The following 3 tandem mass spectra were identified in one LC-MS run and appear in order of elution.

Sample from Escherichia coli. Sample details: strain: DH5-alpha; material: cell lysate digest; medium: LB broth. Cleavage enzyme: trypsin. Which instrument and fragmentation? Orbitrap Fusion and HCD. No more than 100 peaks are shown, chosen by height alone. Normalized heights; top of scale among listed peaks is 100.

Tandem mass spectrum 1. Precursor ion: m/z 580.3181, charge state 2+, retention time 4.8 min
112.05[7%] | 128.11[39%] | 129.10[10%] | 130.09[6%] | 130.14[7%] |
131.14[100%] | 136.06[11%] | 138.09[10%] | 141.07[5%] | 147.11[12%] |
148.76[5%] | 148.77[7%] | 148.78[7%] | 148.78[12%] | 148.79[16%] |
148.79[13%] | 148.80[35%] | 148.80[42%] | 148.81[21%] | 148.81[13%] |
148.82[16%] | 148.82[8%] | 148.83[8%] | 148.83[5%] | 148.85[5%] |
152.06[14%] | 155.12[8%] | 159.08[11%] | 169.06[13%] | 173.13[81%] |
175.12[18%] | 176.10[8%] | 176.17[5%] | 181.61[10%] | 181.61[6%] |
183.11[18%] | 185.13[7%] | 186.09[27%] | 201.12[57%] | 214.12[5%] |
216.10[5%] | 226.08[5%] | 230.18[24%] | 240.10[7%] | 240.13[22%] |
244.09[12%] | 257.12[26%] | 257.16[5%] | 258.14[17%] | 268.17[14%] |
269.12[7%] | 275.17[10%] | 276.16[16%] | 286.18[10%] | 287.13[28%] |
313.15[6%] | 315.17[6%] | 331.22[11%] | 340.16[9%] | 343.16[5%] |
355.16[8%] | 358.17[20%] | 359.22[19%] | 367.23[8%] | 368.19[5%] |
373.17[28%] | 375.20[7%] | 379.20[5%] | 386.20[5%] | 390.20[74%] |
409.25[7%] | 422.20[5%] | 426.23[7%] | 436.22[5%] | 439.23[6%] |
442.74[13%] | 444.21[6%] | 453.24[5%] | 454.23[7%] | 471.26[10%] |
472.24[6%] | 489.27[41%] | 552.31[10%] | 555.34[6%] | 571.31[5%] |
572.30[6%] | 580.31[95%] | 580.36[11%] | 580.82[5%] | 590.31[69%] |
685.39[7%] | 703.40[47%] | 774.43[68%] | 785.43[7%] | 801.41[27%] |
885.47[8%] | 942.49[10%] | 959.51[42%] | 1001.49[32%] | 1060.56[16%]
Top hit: [+229.1629]-EPVTEAER
Estimated probability: 0.85
Calculated monoisotopic mass: 1158.6084 Da; Precursor mass error: +11.5 ppm; Matched intensity: 21%; Precursor neutral mass: 1158.622 Da; Stretches of unproven order: P2-V3, T4-E5, A6-E7
Explained peaks: 175.12 is y1, 375.20 is y3, 801.41 is y7, 359.22 is b1, 555.34 is b3, 785.43 is b5, 287.13 is y2-NH3, 358.17 is y3-NH3, 331.22 is a1, 571.31 is p-H2O++, 580.31 is p++, 130.14 is reporter, 131.14 is reporter, 580.82 is p++ M+1

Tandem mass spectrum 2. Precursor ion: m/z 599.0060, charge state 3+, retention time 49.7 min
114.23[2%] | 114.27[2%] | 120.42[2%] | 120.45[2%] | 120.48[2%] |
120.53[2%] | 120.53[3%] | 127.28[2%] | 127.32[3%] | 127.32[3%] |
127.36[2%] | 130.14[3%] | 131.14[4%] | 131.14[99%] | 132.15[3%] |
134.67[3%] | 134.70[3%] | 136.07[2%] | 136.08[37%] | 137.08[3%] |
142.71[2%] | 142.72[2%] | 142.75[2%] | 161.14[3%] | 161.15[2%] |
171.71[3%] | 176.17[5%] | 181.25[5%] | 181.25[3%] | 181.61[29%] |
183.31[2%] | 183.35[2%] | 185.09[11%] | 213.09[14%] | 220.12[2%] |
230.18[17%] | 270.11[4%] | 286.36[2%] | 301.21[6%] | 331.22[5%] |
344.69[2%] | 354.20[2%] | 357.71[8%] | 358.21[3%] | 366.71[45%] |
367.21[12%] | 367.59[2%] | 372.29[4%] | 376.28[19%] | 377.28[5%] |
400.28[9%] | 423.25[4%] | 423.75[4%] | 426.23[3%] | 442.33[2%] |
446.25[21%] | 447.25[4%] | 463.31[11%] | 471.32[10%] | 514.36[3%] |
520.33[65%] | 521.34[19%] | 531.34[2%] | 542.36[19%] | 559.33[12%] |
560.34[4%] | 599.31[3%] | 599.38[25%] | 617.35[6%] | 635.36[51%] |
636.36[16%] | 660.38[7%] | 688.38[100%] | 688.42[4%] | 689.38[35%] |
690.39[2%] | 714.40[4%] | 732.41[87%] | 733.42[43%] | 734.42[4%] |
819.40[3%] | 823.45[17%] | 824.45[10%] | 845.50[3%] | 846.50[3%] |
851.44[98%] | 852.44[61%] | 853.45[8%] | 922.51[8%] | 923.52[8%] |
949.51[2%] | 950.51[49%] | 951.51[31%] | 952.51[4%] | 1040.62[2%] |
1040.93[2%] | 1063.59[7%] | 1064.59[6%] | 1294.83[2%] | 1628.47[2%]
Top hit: [+229.1629]-TDLEYVLPDGSK[+229.1629]
Estimated probability: 0.99
Calculated monoisotopic mass: 1793.9817 Da; Precursor mass error: +8.1 ppm; Matched intensity: 83%; Precursor neutral mass: 1793.996 Da; Stretches of unproven order: none
Explained peaks: 376.28 is y1, 463.31 is y2, 520.33 is y3, 635.36 is y4, 732.41 is y5, 366.71 is y5++, 845.50 is y6, 423.25 is y6++, 331.22 is b1, 446.25 is b2, 559.33 is b3, 688.38 is b4, 851.44 is b5, 950.51 is b6, 1063.59 is b7, 617.35 is y4-H2O, 714.40 is y5-H2O, 357.71 is y5-H2O++, 531.34 is a3, 660.38 is a4, 823.45 is a5, 922.51 is a6, 185.09 is internal PD-CO, 213.09 is internal PD, 270.11 is internal PDG, 136.08 is imm(Y), 130.14 is reporter, 131.14 is reporter, 131.14 is reporter, 132.15 is reporter M+1, 137.08 is imm(Y) M+1, 358.21 is y5-H2O++ M+1, 367.21 is y5++ M+1, 377.28 is y1 M+1, 423.75 is y6++ M+1, 447.25 is b2 M+1, 521.34 is y3 M+1, 560.34 is b3 M+1, 636.36 is y4 M+1, 689.38 is b4 M+1, 690.39 is b4 M+2, 733.42 is y5 M+1, 734.42 is y5 M+2, 824.45 is a5 M+1, 852.44 is b5 M+1, 853.45 is b5 M+2, 923.52 is a6 M+1, 951.51 is b6 M+1, 952.51 is b6 M+2, 1064.59 is b7 M+1

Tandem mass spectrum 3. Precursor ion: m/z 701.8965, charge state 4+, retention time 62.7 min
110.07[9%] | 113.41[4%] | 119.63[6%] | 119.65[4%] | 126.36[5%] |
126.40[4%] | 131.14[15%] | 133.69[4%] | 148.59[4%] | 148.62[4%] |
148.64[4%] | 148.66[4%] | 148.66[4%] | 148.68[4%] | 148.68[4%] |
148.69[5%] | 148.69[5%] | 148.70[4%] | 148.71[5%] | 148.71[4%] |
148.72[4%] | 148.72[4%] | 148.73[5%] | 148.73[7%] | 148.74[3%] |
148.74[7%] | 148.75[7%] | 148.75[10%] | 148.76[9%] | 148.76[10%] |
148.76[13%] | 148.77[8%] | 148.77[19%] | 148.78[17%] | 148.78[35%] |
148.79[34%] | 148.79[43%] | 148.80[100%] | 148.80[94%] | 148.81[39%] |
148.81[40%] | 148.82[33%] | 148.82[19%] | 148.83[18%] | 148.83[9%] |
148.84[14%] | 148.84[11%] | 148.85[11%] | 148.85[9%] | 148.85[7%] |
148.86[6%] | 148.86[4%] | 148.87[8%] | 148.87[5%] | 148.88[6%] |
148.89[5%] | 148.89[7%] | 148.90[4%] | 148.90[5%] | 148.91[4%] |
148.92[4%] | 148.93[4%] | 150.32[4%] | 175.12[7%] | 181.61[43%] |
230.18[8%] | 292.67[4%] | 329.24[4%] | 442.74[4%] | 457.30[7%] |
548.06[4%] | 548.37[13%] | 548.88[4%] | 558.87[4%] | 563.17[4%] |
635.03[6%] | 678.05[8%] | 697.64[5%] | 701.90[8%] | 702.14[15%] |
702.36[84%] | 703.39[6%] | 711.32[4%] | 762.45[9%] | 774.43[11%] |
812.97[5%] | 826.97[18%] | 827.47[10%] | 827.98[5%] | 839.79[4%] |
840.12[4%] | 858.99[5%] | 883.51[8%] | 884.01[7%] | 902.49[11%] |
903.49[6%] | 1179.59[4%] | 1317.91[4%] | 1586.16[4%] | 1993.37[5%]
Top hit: [+229.1629]-VQPLAK[+229.1629]PSEDELHQAMLNGIR
Estimated probability: 0.90
Calculated monoisotopic mass: 2803.5420 Da; Precursor mass error: +5.3 ppm; Matched intensity: 16%; Precursor neutral mass: 2803.557 Da; Stretches of unproven order: P3-K6, P7-D10, A15-G19
Explained peaks: 175.12 is y1, 774.43 is y7, 902.49 is y8, 329.24 is b1, 457.30 is b2, 548.37 is b6++, 762.45 is b10++, 826.97 is b11++, 883.51 is b12++, 635.03 is b13+++, 839.79 is b19+++, 697.64 is p-NH3++++, 701.90 is p++++, 110.07 is imm(H), 131.14 is reporter, 548.88 is b6++ M+1, 702.14 is p++++ M+1, 827.47 is b11++ M+1, 827.98 is b11++ M+2, 840.12 is b19+++ M+1, 884.01 is b12++ M+1, 903.49 is y8 M+1